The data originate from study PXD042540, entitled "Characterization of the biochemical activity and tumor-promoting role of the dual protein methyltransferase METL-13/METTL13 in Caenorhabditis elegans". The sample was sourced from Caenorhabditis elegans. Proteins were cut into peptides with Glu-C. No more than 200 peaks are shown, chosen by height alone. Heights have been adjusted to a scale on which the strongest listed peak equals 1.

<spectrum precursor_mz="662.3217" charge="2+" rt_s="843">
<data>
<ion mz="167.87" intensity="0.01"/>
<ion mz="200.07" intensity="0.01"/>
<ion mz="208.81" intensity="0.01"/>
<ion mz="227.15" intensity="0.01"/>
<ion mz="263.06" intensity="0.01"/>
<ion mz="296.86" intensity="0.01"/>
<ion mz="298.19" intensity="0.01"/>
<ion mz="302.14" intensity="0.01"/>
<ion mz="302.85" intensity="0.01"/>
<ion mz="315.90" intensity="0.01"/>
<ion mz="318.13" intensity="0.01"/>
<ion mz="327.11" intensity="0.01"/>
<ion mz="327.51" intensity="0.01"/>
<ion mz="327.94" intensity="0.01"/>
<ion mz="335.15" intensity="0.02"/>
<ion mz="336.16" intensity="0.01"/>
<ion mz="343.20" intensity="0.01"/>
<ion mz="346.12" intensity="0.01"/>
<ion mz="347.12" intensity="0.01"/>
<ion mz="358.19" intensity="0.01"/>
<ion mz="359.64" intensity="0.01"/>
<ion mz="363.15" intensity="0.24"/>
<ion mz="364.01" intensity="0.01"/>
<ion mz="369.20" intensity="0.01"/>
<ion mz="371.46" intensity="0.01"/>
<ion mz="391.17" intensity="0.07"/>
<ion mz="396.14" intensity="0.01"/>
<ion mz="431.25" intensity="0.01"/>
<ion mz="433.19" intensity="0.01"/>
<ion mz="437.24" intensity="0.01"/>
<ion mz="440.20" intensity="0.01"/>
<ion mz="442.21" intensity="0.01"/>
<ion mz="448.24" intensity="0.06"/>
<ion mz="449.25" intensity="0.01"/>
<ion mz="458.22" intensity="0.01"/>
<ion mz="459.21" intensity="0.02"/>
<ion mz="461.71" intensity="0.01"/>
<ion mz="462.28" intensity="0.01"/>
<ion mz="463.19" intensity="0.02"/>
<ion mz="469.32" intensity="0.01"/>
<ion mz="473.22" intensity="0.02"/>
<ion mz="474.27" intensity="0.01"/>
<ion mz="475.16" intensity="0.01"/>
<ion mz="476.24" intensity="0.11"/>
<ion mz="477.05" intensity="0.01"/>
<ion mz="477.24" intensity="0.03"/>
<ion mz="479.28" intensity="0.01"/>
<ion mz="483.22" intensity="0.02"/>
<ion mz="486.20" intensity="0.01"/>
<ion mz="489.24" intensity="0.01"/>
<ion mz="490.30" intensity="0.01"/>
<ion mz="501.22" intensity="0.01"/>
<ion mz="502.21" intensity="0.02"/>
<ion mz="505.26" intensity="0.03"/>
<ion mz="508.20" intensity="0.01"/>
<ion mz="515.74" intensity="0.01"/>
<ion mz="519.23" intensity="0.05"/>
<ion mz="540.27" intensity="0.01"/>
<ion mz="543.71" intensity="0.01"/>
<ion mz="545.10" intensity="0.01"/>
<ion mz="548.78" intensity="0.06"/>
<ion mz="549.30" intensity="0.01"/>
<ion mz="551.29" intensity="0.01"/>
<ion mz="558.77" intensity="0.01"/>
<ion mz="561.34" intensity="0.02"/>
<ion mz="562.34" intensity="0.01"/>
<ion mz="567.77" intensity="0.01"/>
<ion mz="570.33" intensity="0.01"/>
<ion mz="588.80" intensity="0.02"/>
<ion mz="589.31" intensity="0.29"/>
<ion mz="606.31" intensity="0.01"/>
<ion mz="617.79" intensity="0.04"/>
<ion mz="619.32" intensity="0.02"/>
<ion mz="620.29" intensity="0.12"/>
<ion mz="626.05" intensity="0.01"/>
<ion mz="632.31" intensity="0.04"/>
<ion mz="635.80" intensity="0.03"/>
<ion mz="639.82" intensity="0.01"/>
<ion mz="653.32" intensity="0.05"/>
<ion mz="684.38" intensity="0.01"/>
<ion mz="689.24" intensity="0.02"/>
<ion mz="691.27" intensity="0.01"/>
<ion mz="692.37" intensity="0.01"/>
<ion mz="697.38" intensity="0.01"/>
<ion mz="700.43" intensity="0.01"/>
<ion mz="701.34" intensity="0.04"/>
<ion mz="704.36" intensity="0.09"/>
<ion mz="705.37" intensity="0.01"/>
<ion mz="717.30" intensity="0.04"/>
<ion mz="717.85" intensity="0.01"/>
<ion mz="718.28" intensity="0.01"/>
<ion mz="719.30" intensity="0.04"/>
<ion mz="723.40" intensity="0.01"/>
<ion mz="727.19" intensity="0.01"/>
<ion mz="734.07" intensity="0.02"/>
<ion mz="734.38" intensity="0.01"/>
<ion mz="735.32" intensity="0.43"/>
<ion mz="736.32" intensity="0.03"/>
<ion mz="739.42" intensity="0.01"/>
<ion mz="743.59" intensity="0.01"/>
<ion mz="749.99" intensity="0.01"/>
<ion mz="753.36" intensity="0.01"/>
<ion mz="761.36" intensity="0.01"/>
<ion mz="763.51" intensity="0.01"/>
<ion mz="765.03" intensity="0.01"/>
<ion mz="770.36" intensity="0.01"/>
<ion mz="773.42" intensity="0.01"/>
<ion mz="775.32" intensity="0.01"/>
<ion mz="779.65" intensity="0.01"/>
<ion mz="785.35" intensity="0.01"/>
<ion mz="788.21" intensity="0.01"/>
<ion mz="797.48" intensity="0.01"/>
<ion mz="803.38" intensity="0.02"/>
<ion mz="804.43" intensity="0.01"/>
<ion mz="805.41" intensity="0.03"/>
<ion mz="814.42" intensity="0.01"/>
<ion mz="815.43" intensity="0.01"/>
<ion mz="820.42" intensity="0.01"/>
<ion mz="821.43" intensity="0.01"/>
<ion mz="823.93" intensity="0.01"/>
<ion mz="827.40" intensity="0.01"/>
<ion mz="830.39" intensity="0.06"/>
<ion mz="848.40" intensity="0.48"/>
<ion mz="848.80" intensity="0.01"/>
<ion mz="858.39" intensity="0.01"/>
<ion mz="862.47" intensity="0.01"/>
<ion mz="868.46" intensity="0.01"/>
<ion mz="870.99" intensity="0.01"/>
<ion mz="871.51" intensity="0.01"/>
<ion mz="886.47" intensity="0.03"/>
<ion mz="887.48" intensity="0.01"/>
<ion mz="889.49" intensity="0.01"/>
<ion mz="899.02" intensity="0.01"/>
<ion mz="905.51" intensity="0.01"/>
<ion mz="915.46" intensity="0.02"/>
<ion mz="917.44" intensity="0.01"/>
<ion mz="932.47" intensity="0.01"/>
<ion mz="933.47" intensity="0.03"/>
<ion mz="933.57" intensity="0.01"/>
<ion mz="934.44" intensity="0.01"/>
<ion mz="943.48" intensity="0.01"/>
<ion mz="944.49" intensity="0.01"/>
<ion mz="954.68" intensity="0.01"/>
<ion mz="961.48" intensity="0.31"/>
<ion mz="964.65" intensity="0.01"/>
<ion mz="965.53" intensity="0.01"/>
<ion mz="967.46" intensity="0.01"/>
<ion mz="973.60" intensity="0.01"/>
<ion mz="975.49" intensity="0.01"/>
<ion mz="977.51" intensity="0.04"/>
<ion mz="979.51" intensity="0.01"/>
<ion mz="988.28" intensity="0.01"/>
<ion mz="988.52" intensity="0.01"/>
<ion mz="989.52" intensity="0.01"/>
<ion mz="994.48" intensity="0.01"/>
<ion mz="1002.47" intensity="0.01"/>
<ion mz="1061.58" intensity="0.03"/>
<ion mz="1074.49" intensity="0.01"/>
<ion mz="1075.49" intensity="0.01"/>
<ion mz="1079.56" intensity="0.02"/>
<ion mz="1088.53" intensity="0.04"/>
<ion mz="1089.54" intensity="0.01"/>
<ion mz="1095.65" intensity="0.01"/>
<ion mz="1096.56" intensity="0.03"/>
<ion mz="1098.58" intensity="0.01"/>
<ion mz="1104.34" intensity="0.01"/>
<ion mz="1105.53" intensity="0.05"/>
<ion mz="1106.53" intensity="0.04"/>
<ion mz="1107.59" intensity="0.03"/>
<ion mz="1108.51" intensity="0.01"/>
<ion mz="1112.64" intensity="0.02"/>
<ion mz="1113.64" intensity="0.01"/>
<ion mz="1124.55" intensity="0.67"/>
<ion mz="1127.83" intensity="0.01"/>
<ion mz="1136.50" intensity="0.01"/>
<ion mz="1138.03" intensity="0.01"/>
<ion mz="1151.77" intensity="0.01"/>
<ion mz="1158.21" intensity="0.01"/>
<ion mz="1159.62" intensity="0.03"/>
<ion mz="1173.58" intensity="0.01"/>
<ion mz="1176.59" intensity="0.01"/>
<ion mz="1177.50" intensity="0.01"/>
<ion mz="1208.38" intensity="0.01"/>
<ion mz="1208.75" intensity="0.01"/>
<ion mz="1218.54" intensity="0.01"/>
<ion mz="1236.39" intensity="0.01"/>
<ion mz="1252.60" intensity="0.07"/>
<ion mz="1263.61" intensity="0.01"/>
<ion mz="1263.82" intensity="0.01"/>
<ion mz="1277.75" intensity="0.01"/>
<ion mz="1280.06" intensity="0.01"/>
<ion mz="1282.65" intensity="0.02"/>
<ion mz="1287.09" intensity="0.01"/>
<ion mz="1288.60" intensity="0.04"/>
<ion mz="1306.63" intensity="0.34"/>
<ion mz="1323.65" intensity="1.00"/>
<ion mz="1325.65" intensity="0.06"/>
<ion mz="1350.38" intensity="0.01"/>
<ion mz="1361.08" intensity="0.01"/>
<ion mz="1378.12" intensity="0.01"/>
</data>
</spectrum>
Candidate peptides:
* AQYLLDTQKDE [very strong, 99%]
Mods: none; Chemical formula: C57H90N14O22; Theoretical neutral mass: 1322.6354 Da; Mass error: -5.0 ppm; Share of listed intensity explained: 58%; Cleavages seen: 10 of 10; Observed mass: 1322.629 Da; Order not shown by the fragments: none
Interpreted peaks: y5 (620.29) | y6 (735.32) | y7 (848.40) | y8 (961.48) | y9 (1124.55) | y10 (1252.60) | b4 (476.24) | b6 (704.36) | b7 (805.41) | b8 (933.47) | b9 (1061.58) | b10 (1176.59) | b10^2 (588.80) | y4-17 (502.21) | y5-17^2 (302.14) | y6-18 (717.30) | y6-17 (718.28) | y7-18 (830.39) | y8-18 (943.48) | y10-18^2 (617.79) | b8-18 (915.46) | precursor-18^2 (653.32) | precursor (1323.65) | int YLLD (505.26) | b6+i (705.37) | y6+i (736.32) | y8-18+i (944.49)